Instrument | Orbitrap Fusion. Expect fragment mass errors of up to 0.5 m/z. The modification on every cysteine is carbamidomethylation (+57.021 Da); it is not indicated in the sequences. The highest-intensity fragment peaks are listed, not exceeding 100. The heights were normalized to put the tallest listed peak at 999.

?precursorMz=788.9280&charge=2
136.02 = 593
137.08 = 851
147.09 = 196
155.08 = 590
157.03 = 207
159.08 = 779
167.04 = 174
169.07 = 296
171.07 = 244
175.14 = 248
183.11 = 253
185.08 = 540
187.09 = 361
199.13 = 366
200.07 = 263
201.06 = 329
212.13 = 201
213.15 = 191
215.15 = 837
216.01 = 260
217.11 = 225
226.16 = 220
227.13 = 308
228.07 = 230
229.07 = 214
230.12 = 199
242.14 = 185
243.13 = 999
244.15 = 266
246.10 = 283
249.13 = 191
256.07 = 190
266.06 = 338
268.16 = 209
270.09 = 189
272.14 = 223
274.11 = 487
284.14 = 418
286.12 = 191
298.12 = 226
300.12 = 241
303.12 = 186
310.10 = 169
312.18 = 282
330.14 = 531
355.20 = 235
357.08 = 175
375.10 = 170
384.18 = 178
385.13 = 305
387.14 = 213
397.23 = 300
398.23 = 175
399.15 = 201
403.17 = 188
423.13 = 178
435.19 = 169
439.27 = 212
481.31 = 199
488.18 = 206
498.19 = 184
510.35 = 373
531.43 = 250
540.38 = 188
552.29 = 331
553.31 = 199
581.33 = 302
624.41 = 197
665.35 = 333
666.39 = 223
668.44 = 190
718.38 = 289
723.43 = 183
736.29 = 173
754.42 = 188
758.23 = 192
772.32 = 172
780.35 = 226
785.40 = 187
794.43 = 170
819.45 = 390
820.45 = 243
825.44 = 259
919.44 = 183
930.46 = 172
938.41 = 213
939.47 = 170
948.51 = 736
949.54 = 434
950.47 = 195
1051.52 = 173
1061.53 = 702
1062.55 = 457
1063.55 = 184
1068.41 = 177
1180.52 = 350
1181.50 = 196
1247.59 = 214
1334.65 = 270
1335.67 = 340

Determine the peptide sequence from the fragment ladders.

Precursor record: m/z 788.9280 | charge 2+ | neutral mass 1575.841 Da.

With water plus a proton (19.018) as the starting point, the y ladder from the C-terminus reads:
y 155.08: +136.06 = residues not identified by this step
y 284.14: +129.06 = E
y 397.23: +113.09 = L/I
y 510.35: +113.12 = L/I
y 581.33: +70.98 = A
y 718.38: +137.05 = H
y 819.45: +101.07 = T
y 948.51: +129.06 = E
y 1061.53: +113.02 = L/I
y 1247.59: +186.06 = W
y 1334.65: +87.06 = S
Between the last y ion and the whole peptide (MH+): 242.20 = a gap that may be E + L/I, or K/Q + N (this step gives no order)

b ions read from the N-terminal end; the starting point is a proton (1.007):
b2 243.13: +242.12 = a gap that may be E + L/I, or K/Q + N (this step gives no order)
b3 330.14: +87.01 = S
b 1180.52: +850.38 = residues not identified by this step
Delta mass, final b ion to full peptide (MH+ minus water): 378.32 = residues not identified by this step

Partial sequence: {242.12}SWLETHALLE{136.06}. I and L are not distinguished.

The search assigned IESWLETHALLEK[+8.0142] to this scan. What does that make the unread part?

242.12 = IE (calculated 242.127)
136.06 = K[+8.0142] (calculated 136.109)
Its calculated mass is 1575.839 Da, and the precursor gives 1575.841.

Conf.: secure
Matched peaks: y1 = 155.08, y2 = 284.14, y3 = 397.23, y4 = 510.35, y5 = 581.33, y6 = 718.38, y7 = 819.45, y8 = 948.51, y9 = 1061.53, y9²⁺ = 531.43, y10 = 1247.59, y10²⁺ = 624.41, y11 = 1334.65, b2 = 243.13, b3 = 330.14, b10 = 1180.52, y1-H2O = 137.08, y8-H2O = 930.46, b3-H2O = 312.18, b4-H2O = 498.19, a2 = 215.15, a4 = 488.18, W immonium = 159.08, y7+i = 820.45, y8+i = 949.54, y9+i = 1062.55, b10+i = 1181.50